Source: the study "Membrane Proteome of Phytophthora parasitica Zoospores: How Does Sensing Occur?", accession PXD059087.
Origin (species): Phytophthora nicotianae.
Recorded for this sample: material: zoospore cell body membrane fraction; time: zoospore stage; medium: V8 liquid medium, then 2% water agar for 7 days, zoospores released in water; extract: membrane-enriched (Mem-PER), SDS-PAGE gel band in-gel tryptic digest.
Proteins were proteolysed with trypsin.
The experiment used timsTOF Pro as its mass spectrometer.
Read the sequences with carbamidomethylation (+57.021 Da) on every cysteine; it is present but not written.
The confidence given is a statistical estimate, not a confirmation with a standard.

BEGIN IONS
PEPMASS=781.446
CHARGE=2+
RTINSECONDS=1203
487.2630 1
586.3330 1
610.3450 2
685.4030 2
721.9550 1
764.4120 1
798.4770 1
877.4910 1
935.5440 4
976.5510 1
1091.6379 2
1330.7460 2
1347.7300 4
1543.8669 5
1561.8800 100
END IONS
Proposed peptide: TLQQGVHIVVGTPGR
Probability: 99%
Competing matches: none in contention
Modified residues: none; Calculated mass: 1560.8736 Da; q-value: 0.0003; Measured neutral mass: 1560.877 Da; Stretches of unproven order: T1-L2, G5-V6, G11-P13, G14-R15
Marked peaks: 487.26 = y5, 586.33 = y6, 685.40 = y7, 798.48 = y8, 935.54 = y9, 1091.64 = y11, 610.35 = y12++, 1347.73 = y13, 764.41 = b7, 877.49 = b8, 976.55 = b9, 1330.75 = b13, 1561.88 = precursor